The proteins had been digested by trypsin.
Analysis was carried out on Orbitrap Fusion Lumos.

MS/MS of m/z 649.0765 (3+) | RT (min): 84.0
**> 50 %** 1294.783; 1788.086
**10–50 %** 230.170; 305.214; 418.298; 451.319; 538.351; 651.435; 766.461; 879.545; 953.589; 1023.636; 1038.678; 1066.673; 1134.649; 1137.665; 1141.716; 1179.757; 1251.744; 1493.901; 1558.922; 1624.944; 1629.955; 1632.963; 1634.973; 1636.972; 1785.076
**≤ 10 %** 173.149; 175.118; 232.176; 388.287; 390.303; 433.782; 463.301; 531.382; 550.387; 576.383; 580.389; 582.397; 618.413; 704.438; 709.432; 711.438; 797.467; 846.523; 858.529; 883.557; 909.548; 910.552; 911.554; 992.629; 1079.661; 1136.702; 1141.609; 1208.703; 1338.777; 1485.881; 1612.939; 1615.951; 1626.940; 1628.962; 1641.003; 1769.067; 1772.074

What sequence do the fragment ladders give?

The neutral mass of the precursor (m/z 649.0765, 3+) is 1944.208 Da.

y ions, from the C-terminus, starting at water plus a proton (19.018):
y1 451.319: +432.301 = K(+304.21)
y2 538.351: +87.032 = S
y3 651.435: +113.084 = L/I
y4 766.461: +115.026 = D
y5 879.545: +113.084 = L/I
y6 992.629: +113.084 = L/I
y7 1079.661: +87.032 = S
y8 1208.703: +129.042 = E
From the end of the y ladder to the whole peptide (MH+): 736.51 = K(+304.21) with the terminal +304.21

b series | from N-terminus | start H+ (1.007):
b ion 953.589: +952.582 = residues left unassigned
b ion 1066.673: +113.084 = L/I
b ion 1179.757: +113.084 = L/I
b ion 1294.783: +115.026 = D
Going from the last b ion to the whole peptide (MH+ minus water): 632.42 = residues left unassigned

The peptide that matches is (tmtpro)-K(tmtpro)ESILDLSK(tmtpro), with a calculated mass of 1944.208 Da. Caveat: nothing in these steps tells L from I.

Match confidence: very strong
Labelled peaks:
| m/z | ion |
|---|---|
| 305.214 | intact tag |
| 433.782 | b(2)++ |
| 451.319 | y(1) |
| 538.351 | y(2) |
| 651.435 | y(3) |
| 704.438 | b(7)++ |
| 766.461 | y(4) |
| 879.545 | y(5) |
| 953.589 | b(3) |
| 992.629 | y(6) |
| 1038.678 | a(4) |
| 1066.673 | b(4) |
| 1079.661 | y(7) |
| 1179.757 | b(5) |
| 1208.703 | y(8) |
| 1294.783 | b(6) |